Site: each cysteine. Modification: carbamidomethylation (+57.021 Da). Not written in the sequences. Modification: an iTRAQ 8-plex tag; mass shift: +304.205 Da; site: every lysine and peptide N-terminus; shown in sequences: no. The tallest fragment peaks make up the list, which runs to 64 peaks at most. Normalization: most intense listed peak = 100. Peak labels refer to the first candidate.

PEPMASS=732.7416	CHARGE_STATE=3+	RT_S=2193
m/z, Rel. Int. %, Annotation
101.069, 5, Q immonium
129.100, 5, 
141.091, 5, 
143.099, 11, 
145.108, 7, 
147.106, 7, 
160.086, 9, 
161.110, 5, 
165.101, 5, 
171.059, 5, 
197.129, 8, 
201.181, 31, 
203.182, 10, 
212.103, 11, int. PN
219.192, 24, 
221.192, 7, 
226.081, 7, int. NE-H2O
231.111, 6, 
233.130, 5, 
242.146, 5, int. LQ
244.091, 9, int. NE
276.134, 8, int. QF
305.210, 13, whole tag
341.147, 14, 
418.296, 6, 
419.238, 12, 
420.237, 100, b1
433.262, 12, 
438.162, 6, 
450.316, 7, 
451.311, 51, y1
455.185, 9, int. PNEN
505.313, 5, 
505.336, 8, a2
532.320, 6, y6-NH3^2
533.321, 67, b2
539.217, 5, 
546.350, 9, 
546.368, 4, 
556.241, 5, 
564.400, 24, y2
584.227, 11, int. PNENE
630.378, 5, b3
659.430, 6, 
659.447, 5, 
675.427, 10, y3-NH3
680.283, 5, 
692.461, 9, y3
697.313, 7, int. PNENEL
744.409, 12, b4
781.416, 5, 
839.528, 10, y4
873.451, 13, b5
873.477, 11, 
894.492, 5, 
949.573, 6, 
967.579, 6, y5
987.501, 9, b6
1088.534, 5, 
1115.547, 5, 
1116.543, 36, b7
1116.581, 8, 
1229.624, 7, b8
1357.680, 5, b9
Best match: DIPNENELQFQIK (confident)
PTMs: only the fixed ones | Monoisotopic mass: 2195.2048 Da | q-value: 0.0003 | Protein match: AP-2 complex subunit beta (Ap2b1, Q9DBG3) | Species: Mus musculus | Measured neutral mass: 2195.203 Da | Order not shown by the fragments: none

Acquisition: The sample was prepared from Mus musculus. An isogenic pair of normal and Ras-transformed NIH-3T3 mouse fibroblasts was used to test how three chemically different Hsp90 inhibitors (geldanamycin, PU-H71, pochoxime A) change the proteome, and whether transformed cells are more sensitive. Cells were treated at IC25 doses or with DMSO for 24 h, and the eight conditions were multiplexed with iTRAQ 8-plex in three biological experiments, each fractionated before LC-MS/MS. The sample: material: cultured fibroblast cells; time: 24 h treatment; medium: DMEM with 10% fetal bovine serum; mixed in run: normal NIH-3T3 and Ras-transformed NIH-3T3 cells treated with vehicle (DMSO), geldanamycin, PU-H71 or pochoxime A. The digestion used trypsin. Data were collected on TripleTOF 5600.